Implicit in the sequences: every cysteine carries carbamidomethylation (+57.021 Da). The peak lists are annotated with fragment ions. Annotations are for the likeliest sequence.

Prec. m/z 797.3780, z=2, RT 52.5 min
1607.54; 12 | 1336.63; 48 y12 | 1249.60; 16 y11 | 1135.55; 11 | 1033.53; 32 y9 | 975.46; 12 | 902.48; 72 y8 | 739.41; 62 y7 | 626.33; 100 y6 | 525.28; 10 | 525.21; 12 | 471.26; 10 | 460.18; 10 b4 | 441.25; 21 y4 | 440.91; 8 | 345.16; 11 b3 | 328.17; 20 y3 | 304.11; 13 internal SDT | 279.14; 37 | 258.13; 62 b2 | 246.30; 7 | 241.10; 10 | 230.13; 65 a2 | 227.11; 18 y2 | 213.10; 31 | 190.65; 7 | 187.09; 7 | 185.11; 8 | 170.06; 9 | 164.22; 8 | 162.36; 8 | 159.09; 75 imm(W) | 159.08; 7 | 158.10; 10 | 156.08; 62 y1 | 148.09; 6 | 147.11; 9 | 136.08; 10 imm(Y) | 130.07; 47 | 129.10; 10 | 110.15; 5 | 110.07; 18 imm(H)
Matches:
1. WASDTMYLGQLTAH (99%)
Mods: none
Molecular formula: C71H104N18O22S
Calculated monoisotopic mass: 1592.7293 Da
Protein's organism: Homo sapiens
Order not fixed by the main ion series: W1-A2, G9-Q10

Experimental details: Biological source: Homo sapiens. Fragmentation used: HCD.